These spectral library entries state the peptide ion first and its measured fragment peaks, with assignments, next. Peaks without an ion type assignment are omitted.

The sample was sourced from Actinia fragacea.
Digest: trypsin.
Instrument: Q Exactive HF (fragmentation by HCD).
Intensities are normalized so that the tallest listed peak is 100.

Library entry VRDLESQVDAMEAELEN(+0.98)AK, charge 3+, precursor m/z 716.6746
101.071 28 Q immonium
102.055 35 E immonium
104.053 41 M immonium
120.081 30 b2-NH3²⁺
129.102 39 y1-H2O
147.112 40 y1
218.149 28 y2
243.133 25 internal-LE
333.176 40 y3
462.218 20 y4
464.249 21 b8²⁺
575.295 27 y5
613.325 54 b5
700.358 27 b6
704.339 26 y6
775.376 56 y7
828.417 100 b7
904.421 33 y8
1035.462 36 y9
1042.507 42 b9
1113.547 26 b10
P(correct): 0.99

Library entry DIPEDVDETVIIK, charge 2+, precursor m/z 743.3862
102.055 3 E immonium
129.102 6 y1-H2O
130.086 5 y1-NH3
147.112 18 y1
199.107 29 internal-PE-CO
201.123 55 a2
227.102 32 internal-PE
229.117 8 b2
260.196 15 y2
342.128 28 internal-PED
373.279 11 y3
441.194 11 internal-PEDV
445.189 4 internal-VDET
472.348 5 y4
556.225 12 internal-PEDVD
573.393 6 y5
620.324 7 y11-H2O²⁺
629.329 100 y11²⁺
685.263 2 internal-PEDVDE
702.437 11 y6
817.462 23 y7
916.532 12 y8
1031.559 49 y9
1142.591 4 y10-H2O
1160.601 30 y10
1257.653 22 y11
P(correct): 0.99